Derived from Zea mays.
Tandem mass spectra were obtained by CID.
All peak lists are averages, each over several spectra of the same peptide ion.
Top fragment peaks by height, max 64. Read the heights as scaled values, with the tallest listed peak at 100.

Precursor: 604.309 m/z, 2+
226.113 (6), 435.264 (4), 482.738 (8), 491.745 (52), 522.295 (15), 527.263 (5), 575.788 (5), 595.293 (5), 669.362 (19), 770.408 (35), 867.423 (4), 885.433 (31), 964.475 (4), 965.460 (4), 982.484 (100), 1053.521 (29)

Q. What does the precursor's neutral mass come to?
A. 1206.603 Da. Working: subtract the proton mass 1.00728 from the m/z, then multiply by 2.

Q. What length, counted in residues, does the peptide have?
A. The peptide has 11 residues.

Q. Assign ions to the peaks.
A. 435.264 y3 +LFR | 522.295 y4 +S | 669.362 y5 +F | 770.408 y6 +T | 885.433 y7 +D | 982.484 y8 +P | 491.745 y8²⁺ | 1053.521 y9 +A | 527.263 y9²⁺ | 575.788 y10²⁺ +P | 226.113 b3 +GPA | 867.423 y7-H2O | 964.475 y8-H2O | 965.460 y8-NH3 | 482.738 y8-H2O²⁺ | 595.293 p-H2O²⁺

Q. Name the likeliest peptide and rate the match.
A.
1. GPAPDTFSLFR [near certain]